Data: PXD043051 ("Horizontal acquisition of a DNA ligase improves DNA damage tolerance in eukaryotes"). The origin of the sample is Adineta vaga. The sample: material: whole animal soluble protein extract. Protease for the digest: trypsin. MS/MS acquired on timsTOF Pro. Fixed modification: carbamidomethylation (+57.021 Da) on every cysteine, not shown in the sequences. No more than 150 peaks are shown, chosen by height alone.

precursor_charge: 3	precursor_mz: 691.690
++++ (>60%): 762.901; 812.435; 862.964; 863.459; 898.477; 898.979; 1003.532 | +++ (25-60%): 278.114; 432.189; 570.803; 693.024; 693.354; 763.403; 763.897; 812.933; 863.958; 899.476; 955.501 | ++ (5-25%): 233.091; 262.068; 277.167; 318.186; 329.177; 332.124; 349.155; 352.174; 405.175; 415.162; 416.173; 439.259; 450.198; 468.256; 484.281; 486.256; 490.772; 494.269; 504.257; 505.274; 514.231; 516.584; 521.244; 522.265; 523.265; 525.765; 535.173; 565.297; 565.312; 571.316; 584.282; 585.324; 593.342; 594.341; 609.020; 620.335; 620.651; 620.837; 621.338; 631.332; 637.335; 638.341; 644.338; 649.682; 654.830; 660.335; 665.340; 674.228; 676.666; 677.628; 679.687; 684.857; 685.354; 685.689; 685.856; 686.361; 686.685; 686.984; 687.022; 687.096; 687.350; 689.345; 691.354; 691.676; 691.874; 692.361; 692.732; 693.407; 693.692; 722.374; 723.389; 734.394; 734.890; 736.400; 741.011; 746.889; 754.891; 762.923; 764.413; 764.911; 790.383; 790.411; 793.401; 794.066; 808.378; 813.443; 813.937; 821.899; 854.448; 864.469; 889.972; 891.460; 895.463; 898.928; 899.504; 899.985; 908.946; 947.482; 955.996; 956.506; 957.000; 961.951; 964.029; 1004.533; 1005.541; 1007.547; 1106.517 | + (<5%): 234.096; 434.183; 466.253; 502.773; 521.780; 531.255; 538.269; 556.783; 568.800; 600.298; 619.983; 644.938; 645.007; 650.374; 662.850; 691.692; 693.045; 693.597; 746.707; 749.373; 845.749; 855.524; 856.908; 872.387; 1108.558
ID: YNATVGVEVHPLQFQTNR
Confidence: confident, 99%
Mods: none | Molecular formula: C92H141N27O28 | Share of listed intensity explained: 57% | Cleavages seen: 12 of 17 | Precursor neutral mass: 2072.048 Da
What each peak is:
ion	m/z
y5	665.340
y6	793.401
y8	1003.532
y9++	570.803
y10++	620.335
y11++	684.857
y12++	734.394
y13++	762.901
y14++	812.435
y15++	862.964
y16++	898.477
y17++	955.501
y17+++	637.335
b2	278.114
b3	349.155
b4	450.198
y15-NH3++	854.448
y16-NH3++	889.972
b3-NH3	332.124
b4-H2O	432.189
b5-H2O	531.255
precursor+++	691.692
y10++ M+1	620.837
y10++ M+2	621.338
y11++ M+1	685.354
y11++ M+2	685.856
y11++ M+3	686.361
y12++ M+1	734.890
y13++ M+1	763.403
y13++ M+2	763.897
y14++ M+1	812.933
y15++ M+1	863.459
y15++ M+2	863.958
y16++ M+1	898.979
y16++ M+2	899.476
y16++ M+3	899.985
y17++ M+1	955.996
y8 M+1	1004.533
y8 M+2	1005.541